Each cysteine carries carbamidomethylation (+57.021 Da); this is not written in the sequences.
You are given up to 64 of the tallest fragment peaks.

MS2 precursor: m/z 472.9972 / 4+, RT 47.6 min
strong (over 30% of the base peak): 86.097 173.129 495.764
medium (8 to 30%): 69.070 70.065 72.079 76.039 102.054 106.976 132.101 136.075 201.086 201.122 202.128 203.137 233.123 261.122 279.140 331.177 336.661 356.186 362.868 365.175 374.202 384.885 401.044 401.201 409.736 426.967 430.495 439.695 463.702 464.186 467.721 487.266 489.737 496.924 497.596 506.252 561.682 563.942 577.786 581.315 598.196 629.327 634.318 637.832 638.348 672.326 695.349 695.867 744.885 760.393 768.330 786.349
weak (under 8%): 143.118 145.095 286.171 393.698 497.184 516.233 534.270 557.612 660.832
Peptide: none found
Measured neutral mass: 1887.960 Da

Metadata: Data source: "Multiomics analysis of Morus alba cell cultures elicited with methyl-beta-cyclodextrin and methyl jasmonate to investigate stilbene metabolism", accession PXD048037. The sample material stems from Morus alba. Recorded for this sample: material: suspension culture cells; extract: total protein, phenol extraction, tryptic digest; time: 72 h. The enzyme used for digestion was trypsin. Fragmentation: CID; instrument: 6550 iFunnel Q-TOF LC/MS.